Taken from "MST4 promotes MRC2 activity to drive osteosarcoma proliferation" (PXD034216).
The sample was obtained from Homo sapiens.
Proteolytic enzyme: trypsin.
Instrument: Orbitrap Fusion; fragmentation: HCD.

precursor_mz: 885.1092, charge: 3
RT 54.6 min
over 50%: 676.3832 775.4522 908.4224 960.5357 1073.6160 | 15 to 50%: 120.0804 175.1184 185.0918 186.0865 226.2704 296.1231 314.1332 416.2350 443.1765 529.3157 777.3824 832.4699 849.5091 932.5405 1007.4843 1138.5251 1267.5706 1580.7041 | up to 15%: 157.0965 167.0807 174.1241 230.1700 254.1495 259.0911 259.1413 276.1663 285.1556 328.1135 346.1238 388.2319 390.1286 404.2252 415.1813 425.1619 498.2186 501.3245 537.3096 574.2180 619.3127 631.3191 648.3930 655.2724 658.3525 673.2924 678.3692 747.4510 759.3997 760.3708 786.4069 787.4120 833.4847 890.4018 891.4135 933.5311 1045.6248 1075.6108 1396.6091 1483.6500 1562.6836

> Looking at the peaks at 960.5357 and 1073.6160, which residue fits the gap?
The match is leucine or isoleucine (L/I): gap 113.0803, residue mass 113.0841.

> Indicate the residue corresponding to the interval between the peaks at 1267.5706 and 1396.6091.
The interval measures 129.0385 and matches glutamate (E), residue mass 129.0426.

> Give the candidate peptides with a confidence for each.
[TMT6plex]-GELFVGQLPSEEMVMTGSQGATR
Confidence: 0.99

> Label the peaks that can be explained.
F immonium 120.0804, int(VG) 157.0965, int(PS-H2O) 167.0807, y1 175.1184, int(PS) 185.0918, int(GQ) 186.0865, tag ion 230.1700, int(EE) 259.0911, y2-NH3 259.1413, y2 276.1663, int(VGQ) 285.1556, int(PSE-H2O) 296.1231, int(PSE) 314.1332, int(SEE-H2O) 328.1135, int(SEE) 346.1238, a2 388.2319, int(EEM) 390.1286, y4 404.2252, b2 416.2350, int(PSEE) 443.1765, a3 501.3245, b3 529.3157, int(PSEEM) 574.2180, y6 619.3127, a4 648.3930, b4 676.3832, b5 775.4522, y8 777.3824, b6 832.4699, y9-H2O 890.4018, y9 908.4224, a7 932.5405, b7 960.5357, y10 1007.4843, a8 1045.6248, b8 1073.6160, y11 1138.5251, y12 1267.5706, y13 1396.6091, y14 1483.6500, y15-H2O 1562.6836, y15 1580.7041

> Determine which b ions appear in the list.
b2, b3, b4, b5, b6, b7 and b8.

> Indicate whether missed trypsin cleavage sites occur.
Zero missed sites.

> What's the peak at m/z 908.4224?
Ion y9 is the peak at m/z 908.4224: the last 9 residues (MTGSQGATR), charge 1+.